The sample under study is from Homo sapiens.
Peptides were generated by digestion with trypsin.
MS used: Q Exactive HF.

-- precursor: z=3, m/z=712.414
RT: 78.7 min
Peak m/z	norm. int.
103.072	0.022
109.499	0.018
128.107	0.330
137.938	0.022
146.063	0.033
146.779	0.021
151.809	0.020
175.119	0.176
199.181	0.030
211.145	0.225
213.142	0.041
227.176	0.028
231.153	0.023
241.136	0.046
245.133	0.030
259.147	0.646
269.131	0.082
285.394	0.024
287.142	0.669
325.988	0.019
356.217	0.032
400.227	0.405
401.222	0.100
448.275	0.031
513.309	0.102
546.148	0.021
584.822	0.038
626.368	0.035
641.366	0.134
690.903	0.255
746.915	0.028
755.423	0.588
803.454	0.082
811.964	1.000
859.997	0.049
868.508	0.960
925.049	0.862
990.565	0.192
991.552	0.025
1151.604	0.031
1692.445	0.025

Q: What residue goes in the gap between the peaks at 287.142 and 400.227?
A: Gap of 113.085 observed, consistent with residue mass 113.084 for leucine or isoleucine (L/I).

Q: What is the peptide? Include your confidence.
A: (ac)-LMLLLEVISGERLPKPER, high

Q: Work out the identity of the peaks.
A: 811.964 [y14 2+], 868.508 [y15 2+], 925.049 [y16 2+], 287.142 [b2], 259.147 [a2], 755.423 [b6], 400.227 [b3], 128.107 [a1], 690.903 [y12 2+], 211.145 [internal LP], 990.565 [y17 2+], 175.119 [y1], 641.366 [y11 2+], 513.309 [b4], 401.222 [y3], 803.454 [y14-NH3 2+], 269.131 [b2-H2O], 859.997 [y15-NH3 2+], 584.822 [y10 2+], 626.368 [y5], 356.217 [internal LLE], 1151.604 [y10-NH3], 448.275 [y7 2+], 245.133 [internal ML], 199.181 [internal LL-CO], 746.915 [b13-NH3 2+], 227.176 [internal LL]

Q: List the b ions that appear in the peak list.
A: b2, b3, b4 and b6.

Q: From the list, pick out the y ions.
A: y1, y3, y5, y7, y10, y11, y12, y14, y15, y16 and y17.